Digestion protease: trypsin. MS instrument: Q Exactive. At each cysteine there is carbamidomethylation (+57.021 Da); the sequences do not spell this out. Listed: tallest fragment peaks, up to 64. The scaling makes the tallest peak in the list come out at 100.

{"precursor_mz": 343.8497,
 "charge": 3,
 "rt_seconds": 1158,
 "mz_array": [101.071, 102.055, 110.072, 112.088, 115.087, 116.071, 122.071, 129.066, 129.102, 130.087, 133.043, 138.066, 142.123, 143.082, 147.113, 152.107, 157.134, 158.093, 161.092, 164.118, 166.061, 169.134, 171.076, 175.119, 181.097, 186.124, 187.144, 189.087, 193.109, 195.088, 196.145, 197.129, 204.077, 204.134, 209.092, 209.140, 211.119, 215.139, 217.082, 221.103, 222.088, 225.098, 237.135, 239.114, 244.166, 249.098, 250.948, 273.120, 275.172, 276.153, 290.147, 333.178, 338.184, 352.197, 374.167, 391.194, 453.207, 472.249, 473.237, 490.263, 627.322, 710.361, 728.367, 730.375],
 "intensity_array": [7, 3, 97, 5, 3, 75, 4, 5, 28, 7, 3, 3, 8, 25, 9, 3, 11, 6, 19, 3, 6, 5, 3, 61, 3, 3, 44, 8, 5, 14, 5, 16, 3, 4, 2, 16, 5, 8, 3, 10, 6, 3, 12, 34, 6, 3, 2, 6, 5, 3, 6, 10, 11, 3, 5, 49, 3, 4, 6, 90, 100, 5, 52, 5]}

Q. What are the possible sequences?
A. STITHVTDR
ID confidence: 0.99

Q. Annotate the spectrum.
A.
627.322: y5
110.072: imm. H
490.263: y4
175.119: y1
728.367: y6
391.194: y3
187.144: internal TI-28
239.114: internal TH
161.092: a2
197.129: internal TI-18
209.140: internal HV-28
237.135: internal HV
338.184: internal THV
221.103: internal TH-18
189.087: b2
215.139: internal TI
273.120: y2-17
473.237: y4-17
290.147: y2
158.093: y1-17
374.167: y3-17
112.088: imm. R-17
710.361: y6-18
211.119: internal TH-28
472.249: y4-18
352.197: internal ITH
217.082: internal TD
453.207: internal HVTD
171.076: b2-18

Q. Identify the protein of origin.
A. dTDP-glucose 4,6-dehydratase (rfbB, A0AAE6IU74, Treponema phagedenis), residues 291 to 299; it is shared, with other genes numbering 1.

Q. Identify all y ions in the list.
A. y1, y2, y3, y4, y5 and y6.